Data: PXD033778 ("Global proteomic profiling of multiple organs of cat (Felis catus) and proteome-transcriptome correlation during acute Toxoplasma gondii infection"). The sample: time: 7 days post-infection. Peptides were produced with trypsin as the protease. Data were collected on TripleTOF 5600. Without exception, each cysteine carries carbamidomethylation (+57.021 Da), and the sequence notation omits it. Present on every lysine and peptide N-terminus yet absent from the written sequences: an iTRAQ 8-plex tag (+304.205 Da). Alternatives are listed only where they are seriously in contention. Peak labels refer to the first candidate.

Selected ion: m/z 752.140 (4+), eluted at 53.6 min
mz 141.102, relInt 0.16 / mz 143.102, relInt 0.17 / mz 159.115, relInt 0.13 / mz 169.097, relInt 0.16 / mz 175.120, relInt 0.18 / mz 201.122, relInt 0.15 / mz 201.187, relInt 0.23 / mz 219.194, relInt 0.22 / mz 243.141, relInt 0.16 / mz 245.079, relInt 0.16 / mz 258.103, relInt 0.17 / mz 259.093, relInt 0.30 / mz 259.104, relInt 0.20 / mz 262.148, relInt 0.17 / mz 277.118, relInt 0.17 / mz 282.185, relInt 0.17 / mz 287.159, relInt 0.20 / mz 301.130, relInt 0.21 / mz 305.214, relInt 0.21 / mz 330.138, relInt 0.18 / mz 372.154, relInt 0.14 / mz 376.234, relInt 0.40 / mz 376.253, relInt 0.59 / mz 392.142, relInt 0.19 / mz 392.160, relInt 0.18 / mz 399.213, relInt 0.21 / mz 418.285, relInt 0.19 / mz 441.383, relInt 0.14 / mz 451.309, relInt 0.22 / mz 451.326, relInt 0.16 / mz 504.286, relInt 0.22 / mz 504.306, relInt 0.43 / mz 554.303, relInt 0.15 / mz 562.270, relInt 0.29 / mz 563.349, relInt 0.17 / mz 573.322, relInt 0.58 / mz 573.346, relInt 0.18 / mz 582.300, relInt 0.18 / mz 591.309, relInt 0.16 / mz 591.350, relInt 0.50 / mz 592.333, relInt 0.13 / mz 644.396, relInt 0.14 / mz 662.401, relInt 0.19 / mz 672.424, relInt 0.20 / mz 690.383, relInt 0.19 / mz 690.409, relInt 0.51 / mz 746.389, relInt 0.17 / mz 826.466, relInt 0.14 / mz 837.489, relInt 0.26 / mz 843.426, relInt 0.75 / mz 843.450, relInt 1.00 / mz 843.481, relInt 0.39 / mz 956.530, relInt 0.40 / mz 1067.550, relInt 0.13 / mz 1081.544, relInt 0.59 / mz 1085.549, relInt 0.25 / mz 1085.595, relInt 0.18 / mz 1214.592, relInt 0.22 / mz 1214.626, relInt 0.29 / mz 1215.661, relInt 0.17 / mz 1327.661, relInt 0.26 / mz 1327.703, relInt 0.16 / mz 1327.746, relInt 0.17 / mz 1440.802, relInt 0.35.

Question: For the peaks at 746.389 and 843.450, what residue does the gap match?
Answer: The separation is 97.061, consistent with proline (P) at residue mass 97.053.

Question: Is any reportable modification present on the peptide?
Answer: No, none to report.

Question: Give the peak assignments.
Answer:
y(1) +R: 175.120
y(2) +S: 262.148
y(3) +H: 399.213
y(4) +Y: 562.270
y(6) +AL: 746.389
y(7) +P: 843.450
y(8) +L: 956.530
y(9) +E: 1085.595
y(10) +E: 1214.626
y(11) +L: 1327.703
y(12) +L: 1440.802
b(1) +A: 376.253
b(2) +Q: 504.306
b(3) +S: 591.350
b(4) +V: 690.409
b(5) +F: 837.489
b(7) +ED: 1081.544
y(9)-H2O: 1067.550
b(3)-H2O: 573.322
a(3): 563.349
int. PA-CO: 141.102
int. PA: 169.097
int. ED: 245.079
int. EE: 259.093
int. FE: 277.118
int. LPA: 282.185
int. YH: 301.130
int. NQE: 372.154
whole tag: 305.214

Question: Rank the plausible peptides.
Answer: AQSVFEDLNQELLEELPALYHSR
Match probability: 99%